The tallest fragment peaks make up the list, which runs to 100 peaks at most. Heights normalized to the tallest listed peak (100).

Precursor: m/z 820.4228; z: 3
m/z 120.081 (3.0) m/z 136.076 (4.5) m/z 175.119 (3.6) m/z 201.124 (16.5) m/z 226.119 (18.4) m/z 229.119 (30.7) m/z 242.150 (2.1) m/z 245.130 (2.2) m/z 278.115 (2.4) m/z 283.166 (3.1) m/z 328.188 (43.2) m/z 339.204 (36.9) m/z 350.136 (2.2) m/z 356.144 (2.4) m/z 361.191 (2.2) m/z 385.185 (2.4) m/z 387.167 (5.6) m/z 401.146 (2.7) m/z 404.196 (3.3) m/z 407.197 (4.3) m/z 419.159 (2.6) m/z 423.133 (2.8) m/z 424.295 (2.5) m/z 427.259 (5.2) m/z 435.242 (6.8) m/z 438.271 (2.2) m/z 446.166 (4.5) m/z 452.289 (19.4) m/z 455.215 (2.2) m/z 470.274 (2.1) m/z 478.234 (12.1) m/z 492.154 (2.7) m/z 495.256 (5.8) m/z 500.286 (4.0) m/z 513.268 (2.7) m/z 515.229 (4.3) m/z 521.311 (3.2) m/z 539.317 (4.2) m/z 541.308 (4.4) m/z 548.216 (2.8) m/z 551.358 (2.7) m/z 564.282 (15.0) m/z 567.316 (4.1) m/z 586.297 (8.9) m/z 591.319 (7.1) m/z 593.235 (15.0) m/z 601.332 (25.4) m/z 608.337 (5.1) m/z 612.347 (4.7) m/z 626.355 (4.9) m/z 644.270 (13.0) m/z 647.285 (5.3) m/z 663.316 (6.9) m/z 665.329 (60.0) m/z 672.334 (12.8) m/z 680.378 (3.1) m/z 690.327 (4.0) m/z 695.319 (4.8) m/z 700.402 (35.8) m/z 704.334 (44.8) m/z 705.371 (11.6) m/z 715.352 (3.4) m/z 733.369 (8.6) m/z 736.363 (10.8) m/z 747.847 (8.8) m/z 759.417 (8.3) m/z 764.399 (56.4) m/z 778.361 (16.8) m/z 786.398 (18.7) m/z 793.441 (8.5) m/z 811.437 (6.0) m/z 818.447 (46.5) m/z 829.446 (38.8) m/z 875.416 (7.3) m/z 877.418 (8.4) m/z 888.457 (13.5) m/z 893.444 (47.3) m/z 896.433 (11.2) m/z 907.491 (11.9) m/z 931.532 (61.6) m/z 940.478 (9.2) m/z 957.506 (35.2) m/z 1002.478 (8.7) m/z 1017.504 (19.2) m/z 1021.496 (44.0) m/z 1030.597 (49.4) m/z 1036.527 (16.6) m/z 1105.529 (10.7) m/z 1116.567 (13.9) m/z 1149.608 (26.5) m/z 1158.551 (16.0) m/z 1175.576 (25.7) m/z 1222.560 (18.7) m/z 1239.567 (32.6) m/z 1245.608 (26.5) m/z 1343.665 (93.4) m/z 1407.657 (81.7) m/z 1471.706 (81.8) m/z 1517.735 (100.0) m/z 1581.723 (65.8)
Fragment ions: 175.119 [y1]; 201.124 [a2]; 229.119 [b2]; 328.188 [b3]; 339.204 [internal PQL]; 387.167 [internal PAW(diox)]; 427.259 [b4]; 435.242 [y3]; 438.271 [internal VPQL]; 452.289 [internal PQLI]; 500.286 [y4-CH4SO]; 515.229 [internal PAW(diox)Q]; 539.317 [internal PQLIS]; 564.282 [y4]; 601.332 [y5-CH4SO]; 626.355 [internal PQLISS]; 644.270 [internal PAW(diox)QE]; 665.329 [y5]; 672.334 [y11-CH4SO++]; 700.402 [y6-CH4SO]; 704.334 [y11++]; 747.847 [y12++]; 764.399 [y6]; 829.446 [y7-CH4SO]; 893.444 [y7]; 957.506 [y8-CH4SO]; 1021.496 [y8]; 1175.576 [y9-CH4SO]; 1239.567 [y9]; 1343.665 [y11-CH4SO]; 1407.657 [y11]; 1517.735 [y13-CH4SO]; 1581.723 [y13]
Candidate: DLVVPQLISSPAW(diox)QEVTEM(ox)LR
Confidence: 0.90
Chemical formula: C108H175N27O36S
Cleavages seen: 14 of 20
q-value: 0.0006
Protein match: Serine-threonine phosophatase 2C (BN1205_023920, A0A0F7UXX2)
Protein positions: 80-100
Taxon: Toxoplasma gondii
Residues the ladder does not order: D1-L2, P5-I8, P11-A12, M19-L20

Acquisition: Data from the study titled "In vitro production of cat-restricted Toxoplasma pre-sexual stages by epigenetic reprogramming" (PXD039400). Species in the dataset: Homo sapiens and Toxoplasma gondii RH. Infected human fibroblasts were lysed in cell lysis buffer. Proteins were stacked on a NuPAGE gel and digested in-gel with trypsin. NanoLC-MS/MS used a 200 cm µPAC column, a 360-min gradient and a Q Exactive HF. Recorded for this sample: strain: RH AP2XII-1 mAID / AP2XI-2 mAID; material: infected human foreskin fibroblast cells; genotype: AP2XII-1 and AP2XI-2 conditional double knockdown (auxin-inducible degron); treatment: indole-3-acetic acid (AP2 depletion); time: 48 h; medium: DMEM with 10% fetal bovine serum. Protease used: trypsin. The instrument used was Q Exactive HF.